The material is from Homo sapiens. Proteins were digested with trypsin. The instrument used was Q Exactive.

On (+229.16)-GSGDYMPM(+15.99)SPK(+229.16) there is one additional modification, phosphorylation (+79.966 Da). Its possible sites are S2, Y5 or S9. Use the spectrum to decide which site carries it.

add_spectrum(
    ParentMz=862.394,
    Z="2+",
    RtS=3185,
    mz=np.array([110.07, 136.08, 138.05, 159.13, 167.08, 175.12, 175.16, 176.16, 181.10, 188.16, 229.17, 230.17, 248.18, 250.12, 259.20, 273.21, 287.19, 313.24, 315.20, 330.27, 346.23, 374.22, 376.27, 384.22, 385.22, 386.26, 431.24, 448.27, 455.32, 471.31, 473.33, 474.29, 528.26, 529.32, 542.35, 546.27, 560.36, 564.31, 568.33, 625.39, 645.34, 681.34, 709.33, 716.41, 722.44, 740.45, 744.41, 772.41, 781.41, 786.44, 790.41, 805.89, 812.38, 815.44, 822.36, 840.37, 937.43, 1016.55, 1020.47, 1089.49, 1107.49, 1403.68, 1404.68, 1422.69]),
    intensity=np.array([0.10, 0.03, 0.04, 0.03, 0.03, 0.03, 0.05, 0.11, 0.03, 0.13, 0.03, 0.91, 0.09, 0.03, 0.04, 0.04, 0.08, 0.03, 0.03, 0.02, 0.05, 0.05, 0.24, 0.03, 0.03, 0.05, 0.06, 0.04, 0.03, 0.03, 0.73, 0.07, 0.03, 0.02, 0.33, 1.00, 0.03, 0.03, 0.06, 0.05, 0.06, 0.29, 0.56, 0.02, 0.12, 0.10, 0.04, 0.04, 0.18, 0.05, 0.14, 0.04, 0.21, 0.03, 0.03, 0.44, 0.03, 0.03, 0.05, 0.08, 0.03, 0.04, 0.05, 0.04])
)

Assigned site S9: (+229.16)-GSGDYMPM(+15.99)S(+79.97)PK(+229.16). Ion evidence (b5 at 709.33, b6 at 840.37 and b7 at 937.43) fits S9, not Y5. b4 at 546.27, b5 at 709.33 and b6 at 840.37 can be matched with the modification on S9, but not with it on S2.

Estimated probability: 0.99
Assignments:
mz,ion
376.27,y1
473.33,y2
287.19,b1
374.22,b2
431.24,b3
546.27,b4
709.33,b5
840.37,b6
937.43,b7
455.32,y2-18
542.35,y3-98
786.44,y5-98
528.26,b4-18
822.36,b6-18
1020.47,b8-64
259.20,a1
346.23,a2
681.34,a5
812.38,a6
136.08,imm(Y)
230.17,whole tag